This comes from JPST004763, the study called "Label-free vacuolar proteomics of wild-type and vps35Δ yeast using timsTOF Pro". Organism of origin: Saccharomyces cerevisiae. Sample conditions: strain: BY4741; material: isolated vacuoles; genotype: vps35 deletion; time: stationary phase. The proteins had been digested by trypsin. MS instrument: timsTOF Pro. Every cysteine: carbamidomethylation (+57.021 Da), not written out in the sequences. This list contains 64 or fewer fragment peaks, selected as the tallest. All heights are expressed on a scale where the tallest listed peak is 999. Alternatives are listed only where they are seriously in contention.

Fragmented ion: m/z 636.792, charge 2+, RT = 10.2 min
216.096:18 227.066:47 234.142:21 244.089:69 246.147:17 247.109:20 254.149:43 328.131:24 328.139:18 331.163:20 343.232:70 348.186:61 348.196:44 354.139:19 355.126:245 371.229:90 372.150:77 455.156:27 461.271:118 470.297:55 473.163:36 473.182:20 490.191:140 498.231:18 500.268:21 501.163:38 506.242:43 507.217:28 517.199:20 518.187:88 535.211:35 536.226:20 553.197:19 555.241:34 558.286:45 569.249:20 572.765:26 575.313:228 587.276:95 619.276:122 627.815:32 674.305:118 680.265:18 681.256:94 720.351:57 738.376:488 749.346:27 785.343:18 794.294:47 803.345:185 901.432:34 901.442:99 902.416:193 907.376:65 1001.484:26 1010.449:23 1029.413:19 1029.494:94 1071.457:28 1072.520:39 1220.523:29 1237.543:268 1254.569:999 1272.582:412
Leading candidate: QDQYYNLNSK - 0.99
Formula: C55H81N15O20 | Monoisotopic mass: 1271.5782 Da | Share of listed intensity explained: 43% | Backbone bonds with an ion: 8 of 9 | Species: Saccharomyces cerevisiae | Observed mass: 1271.569 Da | Residues whose order the peaks leave open: S9-K10
Interpreted peaks: 234.142 = y2, 348.186 = y3, 461.271 = y4, 575.313 = y5, 738.376 = y6, 901.442 = y7, 1029.494 = y8, 572.765 = y9(2+), 244.089 = b2, 372.150 = b3, 535.211 = b4, 331.163 = y3-NH3, 558.286 = y5-NH3, 506.242 = y8-H2O(2+), 227.066 = b2-NH3, 354.139 = b3-H2O, 355.126 = b3-NH3, 517.199 = b4-H2O, 518.187 = b4-NH3, 680.265 = b5-H2O, 681.256 = b5-NH3, 216.096 = a2, 507.217 = a4, 1272.582 = parent